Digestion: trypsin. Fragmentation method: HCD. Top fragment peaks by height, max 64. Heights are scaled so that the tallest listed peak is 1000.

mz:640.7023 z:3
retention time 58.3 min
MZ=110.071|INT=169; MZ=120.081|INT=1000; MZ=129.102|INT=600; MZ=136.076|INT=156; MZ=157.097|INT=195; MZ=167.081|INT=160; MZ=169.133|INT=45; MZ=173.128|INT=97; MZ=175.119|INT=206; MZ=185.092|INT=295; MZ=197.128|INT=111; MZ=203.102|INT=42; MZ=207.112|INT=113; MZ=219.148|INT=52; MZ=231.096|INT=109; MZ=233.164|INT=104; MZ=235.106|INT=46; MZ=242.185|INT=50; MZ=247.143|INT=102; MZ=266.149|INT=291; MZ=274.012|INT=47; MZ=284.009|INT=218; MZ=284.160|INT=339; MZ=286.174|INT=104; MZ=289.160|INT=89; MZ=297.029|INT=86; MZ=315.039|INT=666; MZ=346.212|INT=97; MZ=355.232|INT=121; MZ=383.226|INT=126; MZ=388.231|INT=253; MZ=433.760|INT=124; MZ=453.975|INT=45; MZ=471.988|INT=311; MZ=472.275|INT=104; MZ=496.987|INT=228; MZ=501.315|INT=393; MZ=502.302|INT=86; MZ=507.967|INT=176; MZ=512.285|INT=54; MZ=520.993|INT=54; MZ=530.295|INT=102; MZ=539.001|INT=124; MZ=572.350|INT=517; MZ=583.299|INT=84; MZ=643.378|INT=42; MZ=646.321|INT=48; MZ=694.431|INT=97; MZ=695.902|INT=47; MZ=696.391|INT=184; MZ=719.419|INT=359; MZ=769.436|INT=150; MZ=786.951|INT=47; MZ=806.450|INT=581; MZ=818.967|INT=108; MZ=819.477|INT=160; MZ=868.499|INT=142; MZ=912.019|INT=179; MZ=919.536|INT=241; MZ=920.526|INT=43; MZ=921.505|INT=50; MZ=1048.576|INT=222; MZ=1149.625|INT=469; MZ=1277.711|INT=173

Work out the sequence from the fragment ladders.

Converting the precursor at m/z 640.7023 (3+) to neutral mass gives 1919.085 Da.

The y ladder begins at 19.018 (water plus a proton) and is read from the C-terminus:
y1 175.119: +156.101 = R
y2 289.160: +114.041 = N
y3 388.231: +99.071 = V
y4 501.315: +113.084 = L/I
y5 572.350: +71.035 = A
y6 719.419: +147.069 = F
y7 806.450: +87.031 = S
y8 919.536: +113.086 = L/I
y9 1048.576: +129.040 = E
y10 1149.625: +101.049 = T
y11 1277.711: +128.086 = K
What is left from the last y ion to MH+: 642.38 = a gap (residues unknown)

Beginning at a proton (1.007), read the b ions from the N-terminus:
b2 185.092: +184.085 = a gap that could be P + S
b3 284.160: +99.068 = V
b4 383.226: +99.066 = V
b5 530.295: +147.069 = F
b6 643.378: +113.083 = L/I

Result: <gap 184.085>VVFLKTELSFALVNR, incomplete where a mass is shown. I and L are not distinguished.

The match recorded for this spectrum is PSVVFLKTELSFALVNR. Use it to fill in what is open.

PS weighs 184.085, for the gap of 184.085.
Peptide mass: 1919.088 Da (calculated).

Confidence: firm, 99%
Annotated peaks:
- y1, 175.12
- y2, 289.16
- y3, 388.23
- y4, 501.32
- y5, 572.35
- y6, 719.42
- y7, 806.45
- y8, 919.54
- y9, 1048.58
- y10, 1149.63
- y11, 1277.71
- y12++, 695.90
- y13++, 769.44
- y14++, 818.97
- y15++, 868.50
- y16++, 912.02
- b2, 185.09
- b3, 284.16
- b4, 383.23
- b5, 530.30
- b6, 643.38
- b2-H2O, 167.08
- b3-H2O, 266.15
- b5-H2O, 512.29
- a2, 157.10
- a4, 355.23
- a5, 502.30
- internal-TE-CO, 203.10
- internal-SF-CO, 207.11
- internal-VF-CO, 219.15
- internal-TE, 231.10
- internal-SF, 235.11
- internal-LK, 242.19
- internal-VF, 247.14
- internal-SVV, 286.17
- internal-VVF, 346.21
- internal-LKTE, 472.28
- imm(F), 120.08